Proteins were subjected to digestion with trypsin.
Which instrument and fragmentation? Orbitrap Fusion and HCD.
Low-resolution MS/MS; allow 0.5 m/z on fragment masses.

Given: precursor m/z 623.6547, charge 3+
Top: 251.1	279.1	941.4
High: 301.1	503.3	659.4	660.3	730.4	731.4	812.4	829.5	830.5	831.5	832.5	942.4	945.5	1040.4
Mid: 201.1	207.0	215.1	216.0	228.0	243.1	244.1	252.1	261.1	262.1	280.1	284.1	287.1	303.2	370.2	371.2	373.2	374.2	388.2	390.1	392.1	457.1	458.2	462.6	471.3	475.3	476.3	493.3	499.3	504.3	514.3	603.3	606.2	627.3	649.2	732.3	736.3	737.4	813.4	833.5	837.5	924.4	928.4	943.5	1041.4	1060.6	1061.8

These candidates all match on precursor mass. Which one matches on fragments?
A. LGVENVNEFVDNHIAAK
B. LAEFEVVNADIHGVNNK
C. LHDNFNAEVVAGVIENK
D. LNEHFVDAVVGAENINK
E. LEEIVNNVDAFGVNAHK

Which one? C, LHDNFNAEVVAGVIENK. Matched b and y ions per candidate: 1 for A, 1 for B, 15 for C, 6 for D and 4 for E.

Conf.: 99%
Peak identities: 261.1 y2, 390.1 y3, 503.3 y4, 659.4 y6, 730.4 y7, 829.5 y8, 928.4 y9, 251.1 b2, 627.3 b5, 371.2 b6++, 812.4 b7, 941.4 b8, 471.3 b8++, 1040.4 b9, 243.1 y2-H2O, 244.1 y2-NH3, 731.4 b14-H2O++, 660.3 y6 iso1, 813.4 b7 iso1, 942.4 b8 iso1, 1041.4 b9 iso1